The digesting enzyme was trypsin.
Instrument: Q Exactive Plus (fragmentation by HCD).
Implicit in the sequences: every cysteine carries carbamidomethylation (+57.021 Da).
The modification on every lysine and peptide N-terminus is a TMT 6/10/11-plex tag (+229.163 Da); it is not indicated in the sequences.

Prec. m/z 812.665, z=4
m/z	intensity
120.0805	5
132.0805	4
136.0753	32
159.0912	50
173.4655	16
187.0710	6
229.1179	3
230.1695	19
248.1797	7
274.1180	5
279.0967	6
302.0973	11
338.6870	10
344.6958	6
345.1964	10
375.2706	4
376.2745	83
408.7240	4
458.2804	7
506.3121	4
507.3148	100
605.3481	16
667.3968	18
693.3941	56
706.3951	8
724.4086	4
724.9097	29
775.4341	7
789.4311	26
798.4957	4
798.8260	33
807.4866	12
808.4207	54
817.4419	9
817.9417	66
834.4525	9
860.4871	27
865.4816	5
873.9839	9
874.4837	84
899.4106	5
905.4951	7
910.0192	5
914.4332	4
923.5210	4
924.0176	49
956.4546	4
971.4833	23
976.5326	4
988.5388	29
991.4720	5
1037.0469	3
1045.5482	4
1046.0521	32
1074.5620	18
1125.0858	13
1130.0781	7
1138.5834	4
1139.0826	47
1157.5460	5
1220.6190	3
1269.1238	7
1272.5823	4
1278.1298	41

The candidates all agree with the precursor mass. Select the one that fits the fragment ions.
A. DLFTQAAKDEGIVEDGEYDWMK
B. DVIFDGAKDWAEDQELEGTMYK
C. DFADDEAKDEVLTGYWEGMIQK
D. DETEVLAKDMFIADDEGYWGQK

DLFTQAAKDEGIVEDGEYDWMK, listed as A.

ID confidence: 0.99
Explained peaks: 507.31 is y2+ | 874.48 is b12++ | 376.27 is y1+ | 817.94 is b11++ | 693.39 is y3+ | 808.42 is y4+ | 159.09 is imm W | 924.02 is b13++ | 1139.08 is b17++ | 1278.13 is b19++ | 1046.05 is b15++ | 136.08 is imm Y | 724.91 is b9++ | 988.54 is b14++ | 789.43 is b10++ | 971.48 is y5+ | 230.17 is intact tag | 1074.56 is b16++ | 667.40 is b8++ | 605.35 is b3+ | 302.10 is int. DEG | 345.20 is b1+ | 338.69 is y3-NH3++ | 834.45 is b5+ | 706.40 is b4+ | 905.50 is b6+ | 1269.12 is b19-H2O++ | 458.28 is b2+ | 1130.08 is b17-H2O++ | 187.07 is int. EG | 279.10 is int. YD | 1157.55 is y7+ | 865.48 is b12-H2O++ | 120.08 is imm F | 1272.58 is y8+ | 976.53 is b7+ | 229.12 is int. VE | 1220.62 is b18++ | 1037.05 is b15-H2O++